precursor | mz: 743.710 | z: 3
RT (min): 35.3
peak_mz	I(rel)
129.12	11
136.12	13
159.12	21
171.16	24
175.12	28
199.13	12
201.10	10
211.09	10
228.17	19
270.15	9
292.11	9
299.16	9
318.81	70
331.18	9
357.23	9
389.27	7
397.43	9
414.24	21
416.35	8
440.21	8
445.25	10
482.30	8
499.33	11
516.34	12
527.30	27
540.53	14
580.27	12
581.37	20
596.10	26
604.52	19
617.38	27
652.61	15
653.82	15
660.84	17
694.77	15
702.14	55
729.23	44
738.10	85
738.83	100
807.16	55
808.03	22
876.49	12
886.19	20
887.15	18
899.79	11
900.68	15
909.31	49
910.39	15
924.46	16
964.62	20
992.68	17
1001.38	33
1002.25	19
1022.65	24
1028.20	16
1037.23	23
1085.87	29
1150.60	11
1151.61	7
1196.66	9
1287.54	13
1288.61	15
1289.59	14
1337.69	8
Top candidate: RAHRDGTVWQLYEWQQR [99%]
Chemical formula: C99H145N33O27
Monoisotopic mass: 2228.0988 Da
Explained intensity: 46%
Cleavages seen: 8 of 16
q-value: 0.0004
From protein: Pleckstrin homology domain-containing family A member 7 (Plekha7, Q3UIL6)
Residues: 510-526
Protein's organism: Mus musculus
Observed mass: 2228.108 Da
Assignments:
ion	m/z
p-H2O+++	738.10
b5++	318.81
b13++	807.16
y6+	909.31
y15++	1001.38
y1+	175.12
y4+	617.38
y7+	1022.65
y16++	1037.23
y3-NH3+	414.24
Imm-W	159.12
b2+	228.17
b10++	604.52
y15-H2O++	992.68
b11++	660.84
b16++ or y16-H2O++	1028.20
y6+ 13C	910.39
b9++	540.53
Imm-Y	136.12
b8-NH3+	876.49
a1+	129.12
y8+	1150.60
b2-NH3+	211.09
y8+ 13C	1151.61

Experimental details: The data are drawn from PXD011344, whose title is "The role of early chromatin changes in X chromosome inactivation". The origin of the sample is Mus musculus. Nuclear extracts, anti-FLAG M2 magnetic bead IP, on-bead trypsin/LysC digestion, C18 StageTip desalting; nano-LC on 50 cm C18 column, 100 min gradient, Orbitrap Fusion with HCD fragmentation and ion trap MS2; label-free quantification. Conditions of this sample: strain: TX1072 female embryonic stem cell line or derived clone; material: embryonic stem cell nuclear extract; extract: anti-FLAG immunoprecipitation, on-bead digest. Proteins were subjected to digestion with trypsin. MS2 spectra: HCD, acquired on Orbitrap Fusion. Fragment m/z values are accurate only to about 0.5.